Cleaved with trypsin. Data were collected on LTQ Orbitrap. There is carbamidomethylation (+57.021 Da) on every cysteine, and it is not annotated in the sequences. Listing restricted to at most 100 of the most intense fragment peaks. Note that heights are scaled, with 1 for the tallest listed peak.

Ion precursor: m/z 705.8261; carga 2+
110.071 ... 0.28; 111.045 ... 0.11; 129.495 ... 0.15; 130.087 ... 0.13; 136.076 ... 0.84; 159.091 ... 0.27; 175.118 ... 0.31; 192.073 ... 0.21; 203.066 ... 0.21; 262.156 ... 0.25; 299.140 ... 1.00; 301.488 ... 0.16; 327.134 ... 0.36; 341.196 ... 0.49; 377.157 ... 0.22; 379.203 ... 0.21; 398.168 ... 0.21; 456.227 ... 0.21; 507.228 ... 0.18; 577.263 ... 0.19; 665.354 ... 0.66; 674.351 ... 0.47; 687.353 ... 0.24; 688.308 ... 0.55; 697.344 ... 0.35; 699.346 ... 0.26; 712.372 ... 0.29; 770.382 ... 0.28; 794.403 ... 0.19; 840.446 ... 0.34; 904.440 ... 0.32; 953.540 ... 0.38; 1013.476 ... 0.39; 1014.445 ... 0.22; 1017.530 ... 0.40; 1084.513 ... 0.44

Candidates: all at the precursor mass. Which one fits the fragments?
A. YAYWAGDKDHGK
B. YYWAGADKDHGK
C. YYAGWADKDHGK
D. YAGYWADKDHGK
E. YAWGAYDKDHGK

C: YYAGWADKDHGK. Count the b and y ions that match: 5 for A, 6 for B, 8 for C, 4 for D and 3 for E.

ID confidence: 99%
Ion assignments: 110.07: H immonium; 130.09: y1-17; 136.08: Y immonium; 159.09: W immonium; 299.14: a2; 327.13: b2; 341.20: y3; 398.17: b3; 456.23: y4; 699.35: y6; 770.38: y7; 1013.48: y9; 1084.51: y10